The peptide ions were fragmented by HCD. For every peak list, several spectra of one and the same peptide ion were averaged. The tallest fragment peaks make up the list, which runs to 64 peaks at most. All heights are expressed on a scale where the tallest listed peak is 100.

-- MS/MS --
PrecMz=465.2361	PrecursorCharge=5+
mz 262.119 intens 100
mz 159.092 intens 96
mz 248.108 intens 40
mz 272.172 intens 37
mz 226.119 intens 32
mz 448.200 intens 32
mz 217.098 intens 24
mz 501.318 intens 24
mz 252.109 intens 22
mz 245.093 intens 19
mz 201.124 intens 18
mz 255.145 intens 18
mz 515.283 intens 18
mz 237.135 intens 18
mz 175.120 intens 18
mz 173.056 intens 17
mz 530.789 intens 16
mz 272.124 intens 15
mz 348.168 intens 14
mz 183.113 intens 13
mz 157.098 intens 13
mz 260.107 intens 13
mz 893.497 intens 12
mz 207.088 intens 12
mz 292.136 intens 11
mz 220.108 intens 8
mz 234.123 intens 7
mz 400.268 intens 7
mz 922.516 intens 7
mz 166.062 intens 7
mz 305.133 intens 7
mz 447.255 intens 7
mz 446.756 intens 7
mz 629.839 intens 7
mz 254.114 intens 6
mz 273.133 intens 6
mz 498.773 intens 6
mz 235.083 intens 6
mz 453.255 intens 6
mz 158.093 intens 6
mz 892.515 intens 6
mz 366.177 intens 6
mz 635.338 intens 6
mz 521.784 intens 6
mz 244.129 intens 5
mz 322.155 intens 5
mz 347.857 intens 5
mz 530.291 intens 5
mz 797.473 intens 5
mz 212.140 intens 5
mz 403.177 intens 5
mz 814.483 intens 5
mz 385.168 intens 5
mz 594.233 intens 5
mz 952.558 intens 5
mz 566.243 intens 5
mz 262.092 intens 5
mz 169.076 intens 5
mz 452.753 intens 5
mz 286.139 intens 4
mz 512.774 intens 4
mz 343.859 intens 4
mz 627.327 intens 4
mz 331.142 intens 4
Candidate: FNWYVDGVEVHNAK(hex)TKPR (confidence 0.90)
Formula: C105H156N28O32 | Explained intensity: 55% | Stretches of unproven order: F1-N2, Y4-K14
Peak labels:
175.12	y1
272.17	y2
400.27	y3
501.32	y4
262.12	b2
448.20	b3
158.09	y1-NH3
255.15	y2-NH3
245.09	b2-NH3
594.23	b4-NH3
234.12	a2
157.10	int. GV
173.06	int. DG
237.14	int. VH
252.11	int. HN
272.12	int. VDG
286.14	int. GVE
348.17	int. EVH-H2O
366.18	int. EVH
159.09	immonium W